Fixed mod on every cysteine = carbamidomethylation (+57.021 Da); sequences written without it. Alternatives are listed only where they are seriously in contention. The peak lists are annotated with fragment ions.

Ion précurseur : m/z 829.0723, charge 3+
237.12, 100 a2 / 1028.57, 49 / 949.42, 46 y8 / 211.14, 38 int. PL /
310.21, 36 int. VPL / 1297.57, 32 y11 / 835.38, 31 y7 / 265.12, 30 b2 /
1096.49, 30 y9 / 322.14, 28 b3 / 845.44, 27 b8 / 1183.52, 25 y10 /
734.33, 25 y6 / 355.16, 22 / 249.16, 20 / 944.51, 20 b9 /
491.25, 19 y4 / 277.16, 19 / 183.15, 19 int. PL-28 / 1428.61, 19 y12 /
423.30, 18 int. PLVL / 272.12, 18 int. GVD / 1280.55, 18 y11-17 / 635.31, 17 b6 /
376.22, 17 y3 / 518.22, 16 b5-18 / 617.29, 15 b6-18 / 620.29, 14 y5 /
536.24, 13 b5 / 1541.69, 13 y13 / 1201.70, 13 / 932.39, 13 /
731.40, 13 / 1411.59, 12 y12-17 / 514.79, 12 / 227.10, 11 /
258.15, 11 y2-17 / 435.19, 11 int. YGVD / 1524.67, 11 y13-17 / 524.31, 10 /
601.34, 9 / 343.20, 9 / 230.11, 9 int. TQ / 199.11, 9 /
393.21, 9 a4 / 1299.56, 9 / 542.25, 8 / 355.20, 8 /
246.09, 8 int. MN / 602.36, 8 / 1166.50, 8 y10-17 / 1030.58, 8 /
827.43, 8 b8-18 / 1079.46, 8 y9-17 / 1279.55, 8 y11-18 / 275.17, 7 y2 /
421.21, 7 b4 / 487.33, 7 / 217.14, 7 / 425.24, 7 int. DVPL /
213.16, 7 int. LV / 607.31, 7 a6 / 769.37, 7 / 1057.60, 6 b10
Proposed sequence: TYGVDVPLVLMNSFNTNEDTQK
Confidence in the match: 99%
Other contenders: none
Modifications: none
Monoisotopic mass: 2484.1843 Da
Precursor error: +4.3 ppm
Bond coverage: 18 of 21
Neutral mass: 2484.195 Da

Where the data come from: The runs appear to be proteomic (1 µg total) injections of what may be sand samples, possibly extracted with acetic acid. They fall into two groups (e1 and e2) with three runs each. The protein sample was treated with trypsin for digestion. Fragmentation | HCD.